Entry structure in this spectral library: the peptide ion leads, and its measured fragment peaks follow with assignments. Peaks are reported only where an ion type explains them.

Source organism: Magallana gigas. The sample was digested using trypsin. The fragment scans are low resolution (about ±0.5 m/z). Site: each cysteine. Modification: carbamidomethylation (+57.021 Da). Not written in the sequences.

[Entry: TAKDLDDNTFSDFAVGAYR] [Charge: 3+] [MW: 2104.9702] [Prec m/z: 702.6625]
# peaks
(409.3 20%) <y3>
(466.3 100%) <y4>
(467.3 25%) <y4 iso1>
(561.4 13%) <b10^2>
(565.3 74%) <y5>
(566.4 24%) <y5 iso1>
(636.4 44%) <y6>
(637.4 13%) <y6 iso1>
(662.3 21%) <b12^2>
(674.4 14%) <y12^2>
(736.0 21%) <b13^2>
(771.5 60%) <b14^2>
(821.2 67%) <b15^2>
(849.6 18%) <b16^2>
(885.1 22%) <b17^2>
(898.4 18%) <y8>
(966.7 14%) <b18^2>
(967.7 22%) <y17^2>
(985.4 32%) <y9>
END
How sure: 99%

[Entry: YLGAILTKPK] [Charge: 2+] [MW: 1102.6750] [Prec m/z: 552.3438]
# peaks
(226.2 2%) <y2-H2O>
(244.2 7%) <y2>
(249.2 33%) <a2>
(277.2 13%) <b2>
(334.2 12%) <b3>
(372.4 7%) <y3>
(405.2 18%) <b4>
(406.3 3%) <b4 iso1>
(414.5 32%) <y8^2>
(456.4 4%) <y4-NH3>
(471.0 17%) <y9^2>
(473.4 34%) <y4>
(474.4 7%) <y4 iso1>
(518.4 17%) <b5>
(519.4 4%) <b5 iso1>
(586.4 45%) <y5>
(587.4 15%) <y5 iso1>
(603.4 3%) <a6>
(631.4 10%) <b6>
(699.5 45%) <y6>
(700.5 12%) <y6 iso1>
(732.4 4%) <b7>
(770.5 11%) <y7>
(771.7 3%) <y7 iso1>
(827.6 100%) <y8>
(828.6 37%) <y8 iso1>
(860.6 7%) <b8>
END
How sure: 99%

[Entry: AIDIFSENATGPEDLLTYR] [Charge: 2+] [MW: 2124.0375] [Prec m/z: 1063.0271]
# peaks
(439.3 27%) <y3>
(552.4 18%) <y4>
(665.4 42%) <y5>
(666.4 9%) <y5 iso1>
(776.4 9%) <b7>
(780.4 19%) <y6>
(781.4 6%) <y6 iso1>
(856.8 7%) <y15^2>
(890.5 7%) <b8>
(904.6 8%) <y16-H2O^2>
(944.5 19%) <b9-NH3>
(945.4 6%) <b9-NH3 iso1>
(961.6 34%) <b9>
(962.6 24%) <b9 iso1>
(1006.5 60%) <y8>
(1007.5 26%) <y8 iso1>
(1027.5 18%) <y18^2>
(1044.5 30%) <b10-H2O>
(1045.6 100%) <b10-NH3 or y9-H2O>
(1101.6 15%) <b11-H2O>
(1119.4 14%) <b11>
(1120.6 9%) <b11 iso1>
(1164.6 86%) <y10>
(1165.6 44%) <y10 iso1>
(1235.6 31%) <y11>
(1236.6 12%) <y11 iso1>
(1349.7 39%) <y12>
(1350.6 21%) <y12 iso1>
(1478.7 9%) <y13>
(1479.7 7%) <y13 iso1>
(1547.8 7%) <y14-H2O>
(1548.8 8%) <y14-NH3>
(1565.7 27%) <y14>
(1566.7 18%) <y14 iso1>
(1573.8 9%) <b15>
(1574.7 7%) <b15 iso1>
(1668.8 7%) <b16-H2O>
(1669.8 9%) <b16-NH3>
(1686.9 15%) <b16>
(1687.8 16%) <b16 iso1>
(1712.9 6%) <y15>
(1787.9 8%) <b17>
END
How sure: 99%